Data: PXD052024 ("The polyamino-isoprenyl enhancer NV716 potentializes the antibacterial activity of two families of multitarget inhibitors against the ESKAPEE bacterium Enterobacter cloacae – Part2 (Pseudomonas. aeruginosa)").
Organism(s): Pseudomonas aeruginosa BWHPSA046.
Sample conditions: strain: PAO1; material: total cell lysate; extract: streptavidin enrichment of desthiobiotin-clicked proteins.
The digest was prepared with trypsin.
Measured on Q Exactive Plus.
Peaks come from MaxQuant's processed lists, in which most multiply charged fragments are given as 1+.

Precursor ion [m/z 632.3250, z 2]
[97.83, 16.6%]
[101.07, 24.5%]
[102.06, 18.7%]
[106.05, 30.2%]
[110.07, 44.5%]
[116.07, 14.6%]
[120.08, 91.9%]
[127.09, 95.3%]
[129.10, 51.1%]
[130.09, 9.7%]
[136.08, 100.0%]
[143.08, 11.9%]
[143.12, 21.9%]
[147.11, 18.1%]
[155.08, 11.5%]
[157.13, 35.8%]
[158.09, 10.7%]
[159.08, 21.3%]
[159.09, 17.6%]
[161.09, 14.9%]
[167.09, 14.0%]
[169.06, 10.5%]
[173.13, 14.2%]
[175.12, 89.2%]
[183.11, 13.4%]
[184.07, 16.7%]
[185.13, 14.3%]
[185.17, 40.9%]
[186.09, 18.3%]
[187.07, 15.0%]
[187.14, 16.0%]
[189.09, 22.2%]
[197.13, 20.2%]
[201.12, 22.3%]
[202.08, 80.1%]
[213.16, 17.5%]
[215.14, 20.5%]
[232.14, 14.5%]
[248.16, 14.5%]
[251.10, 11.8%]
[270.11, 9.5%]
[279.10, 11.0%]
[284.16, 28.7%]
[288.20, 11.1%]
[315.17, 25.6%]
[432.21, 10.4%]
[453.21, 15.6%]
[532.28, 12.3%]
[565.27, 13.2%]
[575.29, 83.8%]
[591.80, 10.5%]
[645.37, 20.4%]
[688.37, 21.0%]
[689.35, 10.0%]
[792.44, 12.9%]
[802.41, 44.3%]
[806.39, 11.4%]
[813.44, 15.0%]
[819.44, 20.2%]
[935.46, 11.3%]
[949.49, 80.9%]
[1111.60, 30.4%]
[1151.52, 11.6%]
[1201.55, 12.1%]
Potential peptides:
1. (+57.02)-SGIFNLGSGQAR | 0.65
Measured neutral mass: 1262.635 Da
Annotation: 175.12 is y1; 575.29 is y6; 688.37 is y7; 802.41 is y8; 949.49 is y9; 202.08 is b2; 315.17 is b3; 689.35 is b6; 158.09 is y1-NH3; 184.07 is b2-H2O; 101.07 is imm. Q; 120.08 is imm. F